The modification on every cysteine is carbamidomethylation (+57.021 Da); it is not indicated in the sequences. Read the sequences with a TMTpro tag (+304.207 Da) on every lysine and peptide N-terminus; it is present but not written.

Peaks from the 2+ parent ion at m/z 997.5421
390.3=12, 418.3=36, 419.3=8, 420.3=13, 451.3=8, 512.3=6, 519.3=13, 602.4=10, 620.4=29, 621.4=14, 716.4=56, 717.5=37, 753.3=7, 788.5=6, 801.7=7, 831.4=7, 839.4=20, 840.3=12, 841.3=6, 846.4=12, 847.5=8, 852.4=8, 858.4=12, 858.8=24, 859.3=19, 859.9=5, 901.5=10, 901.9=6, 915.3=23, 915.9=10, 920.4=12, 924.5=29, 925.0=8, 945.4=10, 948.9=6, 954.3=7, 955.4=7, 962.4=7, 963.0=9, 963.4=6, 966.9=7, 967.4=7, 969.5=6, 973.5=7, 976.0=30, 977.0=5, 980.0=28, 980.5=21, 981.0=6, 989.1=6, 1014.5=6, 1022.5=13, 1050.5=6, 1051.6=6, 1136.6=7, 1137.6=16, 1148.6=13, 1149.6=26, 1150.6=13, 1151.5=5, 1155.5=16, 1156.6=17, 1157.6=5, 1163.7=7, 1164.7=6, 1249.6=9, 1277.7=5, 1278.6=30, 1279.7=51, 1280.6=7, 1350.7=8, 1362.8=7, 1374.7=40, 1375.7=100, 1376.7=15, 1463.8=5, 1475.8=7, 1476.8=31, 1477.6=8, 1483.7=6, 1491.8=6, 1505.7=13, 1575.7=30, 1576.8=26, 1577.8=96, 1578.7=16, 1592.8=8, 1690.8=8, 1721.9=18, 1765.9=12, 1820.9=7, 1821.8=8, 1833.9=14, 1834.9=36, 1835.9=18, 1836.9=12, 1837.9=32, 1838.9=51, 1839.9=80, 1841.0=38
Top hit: ITTPEGFLDALEEVR
Certainty: 0.99
Other candidates: -
Mods: only the fixed ones
Calculated mass: 1993.0693 Da
Precursor mass error: +0.2 ppm
Matched intensity: 20%
Cleavages seen: 8 of 14
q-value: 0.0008
Source protein: Transcriptional regulator, IclR family (KY5_6612c, A0A291QIL2)
Taxon: Streptomyces formicae
Residues whose order the peaks leave open: G6-F7, A10-R15
Peaks accounted for: 716.4 -> y6; 831.4 -> y7; 1148.6 -> y10; 1277.7 -> y11; 1374.7 -> y12; 1475.8 -> y13; 1576.8 -> y14; 418.3 -> b1; 519.3 -> b2; 620.4 -> b3; 846.4 -> b5; 1050.5 -> b7; 1163.7 -> b8; 1278.6 -> b9; 602.4 -> b3-18; 390.3 -> a1; 419.3 -> b1 13C; 621.4 -> b3 13C; 847.5 -> b5 13C; 1164.7 -> b8 13C

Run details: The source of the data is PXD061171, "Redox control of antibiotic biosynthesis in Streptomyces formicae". Sample from Streptomyces formicae. Conditions of this sample: material: whole-cell biomass; medium: SFM agar; time: 5 days growth. Proteins were cut into peptides with trypsin. Mass spectrometer: Orbitrap Eclipse. Fragmentation method: CID. Expect fragment mass errors of up to 0.5 m/z.